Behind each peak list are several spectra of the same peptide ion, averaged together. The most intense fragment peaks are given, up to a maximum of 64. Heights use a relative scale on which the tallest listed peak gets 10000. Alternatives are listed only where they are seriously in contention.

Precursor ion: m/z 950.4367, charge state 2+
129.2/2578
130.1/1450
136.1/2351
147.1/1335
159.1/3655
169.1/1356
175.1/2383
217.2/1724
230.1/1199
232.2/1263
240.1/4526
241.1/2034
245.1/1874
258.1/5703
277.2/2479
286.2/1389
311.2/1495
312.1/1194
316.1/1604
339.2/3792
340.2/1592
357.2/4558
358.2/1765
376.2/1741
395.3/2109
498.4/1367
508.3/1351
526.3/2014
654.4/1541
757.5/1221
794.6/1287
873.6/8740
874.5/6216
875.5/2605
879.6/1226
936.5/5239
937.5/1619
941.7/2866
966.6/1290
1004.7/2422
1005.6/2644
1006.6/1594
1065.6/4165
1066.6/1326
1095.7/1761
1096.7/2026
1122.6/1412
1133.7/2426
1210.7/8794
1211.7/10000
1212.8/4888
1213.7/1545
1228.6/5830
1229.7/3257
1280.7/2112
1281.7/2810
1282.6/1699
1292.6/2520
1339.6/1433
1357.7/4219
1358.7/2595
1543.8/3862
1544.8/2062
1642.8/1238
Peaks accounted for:
136.1	Y immonium
159.1	W immonium
175.1	y1
230.1	a2
232.2	y2
240.1	b2-H2O
258.1	b2
339.2	b3-H2O
357.2	b3
395.3	y3
508.3	y4
526.3	b4-NH3
654.4	b5-H2O
879.6	y7
936.5	y8
937.5	y8 iso1
941.7	p-H2O++
1065.6	y9
1066.6	y9 iso1
1228.6	y10
1229.7	y10 iso1
1339.6	y11-H2O
1357.7	y11
1358.7	y11 iso1
1543.8	y12
1544.8	y12 iso1
1642.8	y13
Putative peptide: QEVWEYEGGQWLYGR
Posterior probability: 0.99
Formula: C88H118N22O26 | Monoisotopic mass: 1898.8588 Da | Share of listed intensity explained: 44% | Backbone bonds with an ion: 11 of 14

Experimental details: Source species: Zea mays. The fragmentation method was HCD. Fragment tolerance: 0.5 m/z.